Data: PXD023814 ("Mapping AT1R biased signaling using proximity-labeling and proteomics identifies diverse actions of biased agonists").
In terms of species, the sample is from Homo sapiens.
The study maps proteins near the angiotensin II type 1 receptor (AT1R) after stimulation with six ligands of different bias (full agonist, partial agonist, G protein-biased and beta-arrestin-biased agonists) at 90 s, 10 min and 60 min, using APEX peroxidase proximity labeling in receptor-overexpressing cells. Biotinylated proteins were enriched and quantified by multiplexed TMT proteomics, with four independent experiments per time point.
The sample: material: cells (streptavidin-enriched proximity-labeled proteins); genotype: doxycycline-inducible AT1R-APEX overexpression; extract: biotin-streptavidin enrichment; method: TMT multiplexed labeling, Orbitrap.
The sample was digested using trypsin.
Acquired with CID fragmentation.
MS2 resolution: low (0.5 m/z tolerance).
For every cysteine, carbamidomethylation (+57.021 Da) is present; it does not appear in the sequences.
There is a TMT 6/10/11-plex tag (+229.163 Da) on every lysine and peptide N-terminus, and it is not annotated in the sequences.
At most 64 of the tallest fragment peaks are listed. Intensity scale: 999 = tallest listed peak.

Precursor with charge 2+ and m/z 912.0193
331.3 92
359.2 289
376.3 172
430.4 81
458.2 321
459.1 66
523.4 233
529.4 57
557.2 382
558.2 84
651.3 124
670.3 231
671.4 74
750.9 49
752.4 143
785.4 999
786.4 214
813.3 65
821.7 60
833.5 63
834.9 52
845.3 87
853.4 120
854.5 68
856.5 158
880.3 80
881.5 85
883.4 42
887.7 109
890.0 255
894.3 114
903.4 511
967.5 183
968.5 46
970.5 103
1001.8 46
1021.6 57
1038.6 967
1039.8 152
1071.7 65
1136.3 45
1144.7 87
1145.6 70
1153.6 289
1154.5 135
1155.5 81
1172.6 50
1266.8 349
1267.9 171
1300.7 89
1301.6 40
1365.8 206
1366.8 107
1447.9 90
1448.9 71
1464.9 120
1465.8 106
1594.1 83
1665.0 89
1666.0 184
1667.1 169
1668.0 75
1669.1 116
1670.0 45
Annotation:
a1: 331.3
b1 or y1-NH3: 359.2
y1: 376.3
a2: 430.4
b2: 458.2
b2 isotope: 459.1
y2: 523.4
a3: 529.4
b3: 557.2
b3 isotope: 558.2
y3: 651.3
b4: 670.3
b4 isotope: 671.4
y4: 752.4
b5: 785.4
b5 isotope: 786.4
y5: 853.4
y5 isotope: 854.5
b6: 856.5
precursor-H2O++: 903.4
y6: 967.5
y6 isotope: 968.5
b7: 970.5
y7-NH3: 1021.6
y7: 1038.6
y7 isotope: 1039.8
b8: 1071.7
y8: 1153.6
y8 isotope: 1154.5
b9: 1172.6
y9: 1266.8
y9 isotope: 1267.9
b10: 1300.7
b10 isotope: 1301.6
y10: 1365.8
y10 isotope: 1366.8
b11 or y11-NH3: 1447.9
y11: 1464.9
y11 isotope: 1465.8
Proposed peptide: EVVLDANTTQFK [very strong, 99%]
Modified residues: only the fixed ones
Calculated mass: 1822.0242 Da
Error: -0.1 ppm
Bonds covered: 11 of 11
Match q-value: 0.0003
Source protein: 1-phosphatidylinositol 4,5-bisphosphate phosphodiesterase beta-3 (PLCB3, Q01970)
Species: Homo sapiens
Stretches of unproven order: none